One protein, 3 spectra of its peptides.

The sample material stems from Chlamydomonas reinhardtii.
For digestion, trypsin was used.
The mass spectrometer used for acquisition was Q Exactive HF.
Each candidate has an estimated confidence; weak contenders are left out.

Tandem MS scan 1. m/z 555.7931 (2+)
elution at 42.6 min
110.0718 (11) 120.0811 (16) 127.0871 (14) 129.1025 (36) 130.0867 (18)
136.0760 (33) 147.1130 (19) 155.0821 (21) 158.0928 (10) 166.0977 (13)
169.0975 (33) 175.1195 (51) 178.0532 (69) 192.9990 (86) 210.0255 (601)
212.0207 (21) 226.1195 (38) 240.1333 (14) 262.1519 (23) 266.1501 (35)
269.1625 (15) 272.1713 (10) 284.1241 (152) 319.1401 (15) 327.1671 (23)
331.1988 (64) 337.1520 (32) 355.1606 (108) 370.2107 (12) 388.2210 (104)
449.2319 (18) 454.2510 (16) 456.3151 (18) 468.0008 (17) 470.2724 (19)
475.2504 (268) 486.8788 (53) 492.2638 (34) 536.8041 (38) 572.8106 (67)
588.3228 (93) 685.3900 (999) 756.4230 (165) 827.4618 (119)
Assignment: [Acetyl]-SGPAAPLSGPSK - 99%
Ions assigned: y1 147.1130, y3 331.1988, y4 388.2210, y5 475.2504, y7 685.3900, y8 756.4230, y9 827.4618, b3 284.1241, b4 355.1606, y1-H2O 129.1025, y1-NH3 130.0867, y4-H2O 370.2107, y10-NH3 2+ 454.2510, b4-H2O 337.1520, a4 327.1671, internal GP-CO 127.0871, internal GP 155.0821, internal PA 169.0975, internal GPA 226.1195, internal PAA 240.1333

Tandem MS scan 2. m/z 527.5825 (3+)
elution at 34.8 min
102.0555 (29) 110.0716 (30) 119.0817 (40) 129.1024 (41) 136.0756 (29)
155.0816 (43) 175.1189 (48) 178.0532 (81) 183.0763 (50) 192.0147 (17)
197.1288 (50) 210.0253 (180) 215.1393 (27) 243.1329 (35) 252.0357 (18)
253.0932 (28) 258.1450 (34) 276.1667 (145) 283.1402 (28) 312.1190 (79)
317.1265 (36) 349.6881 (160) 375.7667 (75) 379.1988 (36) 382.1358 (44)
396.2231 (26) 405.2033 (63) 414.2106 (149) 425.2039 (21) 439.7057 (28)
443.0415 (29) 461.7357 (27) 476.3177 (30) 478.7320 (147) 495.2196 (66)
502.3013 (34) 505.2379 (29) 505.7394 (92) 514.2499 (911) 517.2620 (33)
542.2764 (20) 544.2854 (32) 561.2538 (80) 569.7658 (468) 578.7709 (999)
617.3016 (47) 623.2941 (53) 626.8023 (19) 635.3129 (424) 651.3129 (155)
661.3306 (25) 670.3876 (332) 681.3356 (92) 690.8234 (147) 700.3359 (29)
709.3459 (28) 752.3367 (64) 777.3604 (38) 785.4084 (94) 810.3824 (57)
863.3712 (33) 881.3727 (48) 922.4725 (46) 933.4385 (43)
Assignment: [Gln->pyro-Glu]-QAELEAEEHRETR - 99%
Ions assigned: y1 175.1189, y2 276.1667, y5 2+ 349.6881, y6 2+ 414.2106, y7 2+ 478.7320, y8 2+ 514.2499, y9 2+ 578.7709, y10 2+ 635.3129, b2 183.0763, b3 312.1190, b4 425.2039, y4-NH3 544.2854, y6-NH3 810.3824, y8-NH3 2+ 505.7394, y9-H2O 2+ 569.7658, y10-NH3 2+ 626.8023, y11-H2O 2+ 690.8234, a2 155.0816, internal EL-CO 215.1393, internal EL 243.1329, imm E 102.0555, imm H 110.0716

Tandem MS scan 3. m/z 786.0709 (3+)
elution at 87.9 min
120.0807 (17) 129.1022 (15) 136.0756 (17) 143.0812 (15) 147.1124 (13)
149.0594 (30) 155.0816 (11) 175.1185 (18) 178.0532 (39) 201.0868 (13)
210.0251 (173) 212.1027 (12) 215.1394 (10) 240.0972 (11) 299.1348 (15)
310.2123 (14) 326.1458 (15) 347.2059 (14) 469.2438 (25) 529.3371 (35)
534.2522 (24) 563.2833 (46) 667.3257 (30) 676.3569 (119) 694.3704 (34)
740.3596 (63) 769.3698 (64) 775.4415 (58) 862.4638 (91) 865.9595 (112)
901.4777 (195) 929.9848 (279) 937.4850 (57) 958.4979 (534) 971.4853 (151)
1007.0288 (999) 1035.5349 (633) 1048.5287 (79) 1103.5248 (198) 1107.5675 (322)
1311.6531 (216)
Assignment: AAGSGPGGAAARPVSTWSVISETAR - 99%
Ions assigned: y1 175.1185, y3 347.2059, y5 563.2833, y6 676.3569, y7 775.4415, y8 862.4638, y9 1048.5287, y16 2+ 865.9595, y17 2+ 901.4777, y18 2+ 929.9848, y19 2+ 958.4979, y20 2+ 1007.0288, y21 2+ 1035.5349, y23 2+ 1107.5675, b2 143.0812, b5-H2O 326.1458, internal GP 155.0816, internal GPG 212.1027, internal GSGP 299.1348

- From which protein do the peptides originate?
  Mitochondrial carrier protein (CHLRE_02g094250v5, A0A2K3E1H9).

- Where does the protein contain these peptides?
  SGPAAPLSGPSK (2-13), QAELEAEEHRETR (245-257), AAGSGPGGAAARPVSTWSVISETAR (332-356).

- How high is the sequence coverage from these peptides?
  They account for 50 of the protein's 429 residues (12%).